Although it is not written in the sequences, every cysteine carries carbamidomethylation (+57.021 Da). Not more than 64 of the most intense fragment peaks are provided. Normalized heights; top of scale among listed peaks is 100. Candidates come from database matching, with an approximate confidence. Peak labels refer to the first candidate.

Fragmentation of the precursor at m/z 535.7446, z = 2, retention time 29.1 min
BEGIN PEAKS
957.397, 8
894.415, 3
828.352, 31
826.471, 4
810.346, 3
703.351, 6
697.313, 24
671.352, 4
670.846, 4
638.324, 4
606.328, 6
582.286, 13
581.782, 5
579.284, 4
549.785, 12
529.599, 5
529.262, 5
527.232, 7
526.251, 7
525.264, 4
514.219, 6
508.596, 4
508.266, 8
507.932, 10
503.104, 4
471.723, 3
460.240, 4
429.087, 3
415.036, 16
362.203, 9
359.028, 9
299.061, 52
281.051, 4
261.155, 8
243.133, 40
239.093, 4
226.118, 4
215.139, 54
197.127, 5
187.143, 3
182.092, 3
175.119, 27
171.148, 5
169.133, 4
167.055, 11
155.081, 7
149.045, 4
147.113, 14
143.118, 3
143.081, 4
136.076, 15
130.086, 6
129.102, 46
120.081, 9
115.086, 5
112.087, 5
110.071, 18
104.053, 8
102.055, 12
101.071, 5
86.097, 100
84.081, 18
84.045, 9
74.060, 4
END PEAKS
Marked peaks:
  147.113 y1
  261.155 y2
  362.203 y3
  525.264 y4
  582.286 y5
  697.313 y6
  828.352 y7
  957.397 y8
  243.133 b2
  129.102 y1-H2O
  130.086 y1-NH3
  215.139 a2
  527.232 p-NH3++
  74.060 immonium T
  84.045 immonium E-H2O
  84.081 immonium K-NH3
  86.097 immonium L/I
  102.055 immonium E
  104.053 immonium M
  136.076 immonium Y
Top candidate: IEMDGYTNK [99%]
Mods: none
Formula: C45H71N11O17S
Intensity explained: 57%
Backbone bonds with an ion: 8 of 8
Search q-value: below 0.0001
Protein: Uncharacterized protein (100118565, A0A7M6UW47)
Location: 67-75
Taxon: Nasonia vitripennis

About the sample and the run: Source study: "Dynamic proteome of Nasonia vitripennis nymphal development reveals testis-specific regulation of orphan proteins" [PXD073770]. Origin (species): Nasonia vitripennis. Digestion protease: trypsin. Measured on Q Exactive HF.